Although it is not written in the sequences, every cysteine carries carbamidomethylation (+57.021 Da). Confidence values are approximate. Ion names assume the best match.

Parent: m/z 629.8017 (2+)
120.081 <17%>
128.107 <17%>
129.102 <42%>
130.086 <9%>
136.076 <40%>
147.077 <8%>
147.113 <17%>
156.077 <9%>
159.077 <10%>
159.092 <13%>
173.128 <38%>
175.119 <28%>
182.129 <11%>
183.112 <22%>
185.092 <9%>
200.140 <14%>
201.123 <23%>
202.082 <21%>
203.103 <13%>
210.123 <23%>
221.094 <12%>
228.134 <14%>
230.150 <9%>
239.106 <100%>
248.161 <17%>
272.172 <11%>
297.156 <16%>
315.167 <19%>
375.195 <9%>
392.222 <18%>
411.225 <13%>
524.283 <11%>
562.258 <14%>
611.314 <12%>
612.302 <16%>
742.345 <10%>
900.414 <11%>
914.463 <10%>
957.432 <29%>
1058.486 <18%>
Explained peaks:
147.113 → y1
248.161 → y2
411.225 → y3
742.345 → y6
900.414 → y8
957.432 → y9
1058.486 → y10
201.123 → b2
129.102 → y1-H2O
130.086 → y1-NH3
230.150 → y2-H2O
183.112 → b2-H2O
173.128 → a2
136.076 → imm Y
Proposed sequence: VTTGGTAEMYTK
Reliability: high, 99%
Mods: none; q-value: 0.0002; Source protein: Ribosyldihydronicotinamide dehydrogenase [quinone] (NQO2, P16083)

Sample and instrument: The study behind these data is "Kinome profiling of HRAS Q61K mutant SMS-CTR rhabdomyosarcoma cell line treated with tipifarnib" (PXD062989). Biological source: Homo sapiens. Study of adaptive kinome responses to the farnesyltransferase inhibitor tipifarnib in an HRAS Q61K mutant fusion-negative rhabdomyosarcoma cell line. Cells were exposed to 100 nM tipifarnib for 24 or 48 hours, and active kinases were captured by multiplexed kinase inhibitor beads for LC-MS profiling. Sample details: strain: SMS-CTR; material: rhabdomyosarcoma cell line; genotype: HRAS Q61K mutant; extract: multiplexed kinase inhibitor bead enrichment. Digestion enzyme: trypsin. Instrument and fragmentation method: Q Exactive HF, HCD.